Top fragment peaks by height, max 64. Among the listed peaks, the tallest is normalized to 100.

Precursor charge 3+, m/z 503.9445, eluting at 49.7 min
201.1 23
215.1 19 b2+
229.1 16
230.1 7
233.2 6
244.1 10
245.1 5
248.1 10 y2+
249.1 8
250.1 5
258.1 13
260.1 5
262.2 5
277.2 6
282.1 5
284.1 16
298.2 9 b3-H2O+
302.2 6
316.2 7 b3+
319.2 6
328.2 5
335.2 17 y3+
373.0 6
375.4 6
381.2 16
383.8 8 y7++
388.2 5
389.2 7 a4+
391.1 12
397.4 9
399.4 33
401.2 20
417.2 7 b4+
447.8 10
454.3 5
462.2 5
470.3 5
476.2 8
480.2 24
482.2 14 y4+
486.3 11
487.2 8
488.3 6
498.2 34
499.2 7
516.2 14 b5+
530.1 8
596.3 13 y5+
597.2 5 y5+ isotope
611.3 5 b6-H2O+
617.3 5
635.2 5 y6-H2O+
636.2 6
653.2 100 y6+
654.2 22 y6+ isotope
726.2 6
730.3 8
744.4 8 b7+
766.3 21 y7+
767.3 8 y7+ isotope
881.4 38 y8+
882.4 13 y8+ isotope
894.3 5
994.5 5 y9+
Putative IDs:
#1 TLTTVIDIGNFSTK, probability 99%
Modifications: none
Elemental formula: C67H112N16O23
Error: +2.0 ppm
Protein match: Actin-like segregation protein (alfA, S5DTP8)
Taxon: Bacillus subtilis
Residues whose order the peaks leave open: T1-L2, T13-K14

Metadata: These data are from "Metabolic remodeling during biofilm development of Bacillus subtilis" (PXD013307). The biological source of the sample is Bacillus subtilis subsp. subtilis NCIB 3610 = ATCC 6051 = DSM 10. The digestion used trypsin. The fragments were produced by HCD. Low-resolution MS/MS; allow 0.5 m/z on fragment masses.